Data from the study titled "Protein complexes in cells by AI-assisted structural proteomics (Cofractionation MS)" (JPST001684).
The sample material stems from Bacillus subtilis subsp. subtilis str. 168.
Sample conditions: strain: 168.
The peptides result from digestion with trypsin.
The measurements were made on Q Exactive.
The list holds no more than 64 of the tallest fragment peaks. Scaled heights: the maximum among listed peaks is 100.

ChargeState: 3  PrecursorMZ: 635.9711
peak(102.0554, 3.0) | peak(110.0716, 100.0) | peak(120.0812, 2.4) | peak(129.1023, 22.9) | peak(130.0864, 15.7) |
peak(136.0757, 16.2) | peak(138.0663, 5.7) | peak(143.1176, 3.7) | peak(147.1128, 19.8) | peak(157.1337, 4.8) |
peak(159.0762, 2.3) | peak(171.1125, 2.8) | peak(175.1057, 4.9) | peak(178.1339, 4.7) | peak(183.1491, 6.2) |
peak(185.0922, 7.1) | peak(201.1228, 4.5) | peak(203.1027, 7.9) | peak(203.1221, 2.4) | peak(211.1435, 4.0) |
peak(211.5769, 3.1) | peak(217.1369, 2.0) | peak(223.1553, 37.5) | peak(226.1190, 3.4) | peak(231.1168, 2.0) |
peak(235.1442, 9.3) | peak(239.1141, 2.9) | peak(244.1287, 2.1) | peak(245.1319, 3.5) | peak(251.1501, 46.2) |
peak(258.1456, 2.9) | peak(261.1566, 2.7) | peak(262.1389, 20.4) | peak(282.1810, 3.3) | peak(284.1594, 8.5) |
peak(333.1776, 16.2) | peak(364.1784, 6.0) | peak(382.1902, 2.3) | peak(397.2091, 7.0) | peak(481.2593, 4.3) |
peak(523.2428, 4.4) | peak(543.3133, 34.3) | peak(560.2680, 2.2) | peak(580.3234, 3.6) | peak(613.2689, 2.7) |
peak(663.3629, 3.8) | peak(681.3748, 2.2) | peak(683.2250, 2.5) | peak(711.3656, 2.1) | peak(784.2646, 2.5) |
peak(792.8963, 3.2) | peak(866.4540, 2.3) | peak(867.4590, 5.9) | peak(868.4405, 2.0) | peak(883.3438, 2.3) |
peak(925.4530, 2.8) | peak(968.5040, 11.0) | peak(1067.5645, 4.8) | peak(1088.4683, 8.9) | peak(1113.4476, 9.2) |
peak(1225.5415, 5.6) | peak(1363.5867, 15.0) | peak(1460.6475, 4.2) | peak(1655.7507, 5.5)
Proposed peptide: HLMVVTHGEDEDPLADK (0.99)
Mods: none
Molecular formula: C81H128N22O29S
Theoretical neutral mass: 1904.8938 Da
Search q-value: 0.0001
Organism: Bacillus subtilis
Order not fixed by the main ion series: H1-L2, G8-D10, E11-D12
Matched peaks:
147.1128 → y1 +K
262.1389 → y2 +D
333.1776 → y3 +A
543.3133 → y5 +PL
1088.4683 → y10
1225.5415 → y11 +H
613.2689 → y11²⁺
1655.7507 → y15
251.1501 → b2 +HL
382.1902 → b3 +M
481.2593 → b4 +V
580.3234 → b5 +V
681.3748 → b6 +T
560.2680 → b10²⁺
1363.5867 → b12 +ED
1460.6475 → b13 +P
129.1023 → y1-H2O
130.0864 → y1-NH3
244.1287 → y2-H2O
364.1784 → b3-H2O
663.3629 → b6-H2O
223.1553 → a2
183.1491 → int(PL-CO)
201.1228 → int(VT)
203.1221 → int(MV-CO)
211.1435 → int(PL)
217.1369 → int(LM-CO)
231.1168 → int(MV)
239.1141 → int(TH)
245.1319 → int(LM)
282.1810 → int(PLA)
397.2091 → int(DPLA)
102.0554 → E immonium
110.0716 → H immonium